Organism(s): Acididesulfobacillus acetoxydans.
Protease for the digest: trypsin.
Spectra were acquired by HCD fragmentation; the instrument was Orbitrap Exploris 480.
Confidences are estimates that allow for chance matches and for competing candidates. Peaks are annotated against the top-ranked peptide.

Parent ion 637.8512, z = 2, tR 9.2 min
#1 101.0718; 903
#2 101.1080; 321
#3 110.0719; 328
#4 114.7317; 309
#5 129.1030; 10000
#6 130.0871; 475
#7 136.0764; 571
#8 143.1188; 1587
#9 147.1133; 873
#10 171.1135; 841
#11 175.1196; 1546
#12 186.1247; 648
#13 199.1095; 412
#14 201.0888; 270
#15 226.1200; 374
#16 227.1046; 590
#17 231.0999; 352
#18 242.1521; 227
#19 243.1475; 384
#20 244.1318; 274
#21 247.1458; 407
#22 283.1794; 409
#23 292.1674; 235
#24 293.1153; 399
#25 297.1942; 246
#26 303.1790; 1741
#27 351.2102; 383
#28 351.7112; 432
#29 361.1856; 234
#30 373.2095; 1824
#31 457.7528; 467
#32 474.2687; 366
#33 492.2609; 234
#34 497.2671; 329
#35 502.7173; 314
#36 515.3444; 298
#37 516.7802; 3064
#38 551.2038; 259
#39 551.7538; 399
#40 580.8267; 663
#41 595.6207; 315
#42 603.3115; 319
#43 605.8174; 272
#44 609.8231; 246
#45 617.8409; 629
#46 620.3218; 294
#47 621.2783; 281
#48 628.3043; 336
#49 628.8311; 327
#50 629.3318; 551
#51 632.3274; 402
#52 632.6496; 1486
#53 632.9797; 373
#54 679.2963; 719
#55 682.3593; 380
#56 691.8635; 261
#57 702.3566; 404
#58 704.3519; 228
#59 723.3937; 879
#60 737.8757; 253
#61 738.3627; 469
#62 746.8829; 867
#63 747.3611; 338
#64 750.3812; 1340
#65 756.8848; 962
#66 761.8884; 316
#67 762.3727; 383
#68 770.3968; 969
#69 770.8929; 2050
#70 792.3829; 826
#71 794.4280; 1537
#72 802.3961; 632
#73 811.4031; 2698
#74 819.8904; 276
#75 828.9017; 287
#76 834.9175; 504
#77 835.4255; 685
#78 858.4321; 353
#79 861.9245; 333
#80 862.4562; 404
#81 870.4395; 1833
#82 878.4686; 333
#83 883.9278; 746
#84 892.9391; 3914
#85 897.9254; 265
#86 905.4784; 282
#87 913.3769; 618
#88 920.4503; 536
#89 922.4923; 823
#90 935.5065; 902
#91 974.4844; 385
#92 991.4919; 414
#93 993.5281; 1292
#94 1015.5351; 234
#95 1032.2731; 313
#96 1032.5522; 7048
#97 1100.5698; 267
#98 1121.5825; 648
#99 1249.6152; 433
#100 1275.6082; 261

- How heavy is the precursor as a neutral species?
  1273.688 Da, the result of (m/z minus 1.00728) times 2.

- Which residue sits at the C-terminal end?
  Arginine [R].

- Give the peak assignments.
  175.1196 = y1 +R; 361.1856 = y3 +AD; 474.2687 = y4 +L; 603.3115 = y5 +E; 750.3812 = y6 +F; 878.4686 = y7 +K; 935.5065 = y8 +G; 1032.5522 = y9 +P; 516.7802 = y9^2; 580.8267 = y10^2 +K; 243.1475 = b3 +GGK; 1100.5698 = b11; 1015.5351 = y9-NH3; 226.1200 = b3-NH3; 629.3318 = precursor-NH3^2; 283.1794 = int(GKP); 101.1080 = imm. K

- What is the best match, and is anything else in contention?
  * GGKPGKFELADR: 99%
Further peaks fit a co-eluting peptide: KYEEELQAQAGRHPEK, charge 3, m/z 638.32; its peaks: 147.1133 = y1; 292.1674 = b2; 373.2095 = y3; 679.2963 = b5; 723.3937 = y6; 792.3829 = b6; 794.4280 = y7; 922.4923 = y8; 993.5281 = y9; 1121.5825 = y10